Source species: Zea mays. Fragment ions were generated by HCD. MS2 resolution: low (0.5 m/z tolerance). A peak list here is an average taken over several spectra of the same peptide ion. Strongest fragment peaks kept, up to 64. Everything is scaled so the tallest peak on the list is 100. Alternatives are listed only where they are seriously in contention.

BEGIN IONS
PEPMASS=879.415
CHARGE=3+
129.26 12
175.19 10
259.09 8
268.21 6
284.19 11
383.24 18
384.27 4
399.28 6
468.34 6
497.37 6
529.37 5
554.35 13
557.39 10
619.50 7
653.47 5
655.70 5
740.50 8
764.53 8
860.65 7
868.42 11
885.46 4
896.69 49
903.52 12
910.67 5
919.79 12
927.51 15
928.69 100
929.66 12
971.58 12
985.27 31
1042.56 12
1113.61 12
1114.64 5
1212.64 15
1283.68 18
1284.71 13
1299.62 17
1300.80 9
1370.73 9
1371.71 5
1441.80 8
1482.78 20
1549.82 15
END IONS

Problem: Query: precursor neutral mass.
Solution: (m/z − 1.00728) × 3 = 2635.223 Da.

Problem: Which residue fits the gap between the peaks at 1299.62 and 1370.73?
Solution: The residue mass of alanine (A) is 71.04, which matches the gap of 71.11.

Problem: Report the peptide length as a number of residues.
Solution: 27 residues in total.

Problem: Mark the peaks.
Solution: 175.19: y1 +R | 554.35: y5 | 653.47: y6 +V | 740.50: y7 +S | 971.58: y9 +C[Carbamidomethyl]A | 1042.56: y10 +A | 1113.61: y11 +A | 557.39: y11++ | 1299.62: y13 +GE | 1370.73: y14 +A | 1441.80: y15 +A | 928.69: y19++ | 619.50: y19+++ | 985.27: y20++ +I | 383.24: b4 | 468.34: b10++ | 399.28: y4-H2O | 268.21: b3-H2O | 764.53: b8-NH3 | 384.27: b4 isotope | 1114.64: y11 isotope | 1300.80: y13 isotope | 1371.71: y14 isotope

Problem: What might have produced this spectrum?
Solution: GNNPDAVIPGLM[Oxidation]AAGEAAC[Carbamidomethyl]ASVHGANR (confident)

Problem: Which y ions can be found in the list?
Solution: y1, y5, y6, y7, y9, y10, y11, y13, y14, y15, y19 and y20.

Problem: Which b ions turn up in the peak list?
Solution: b4 and b10.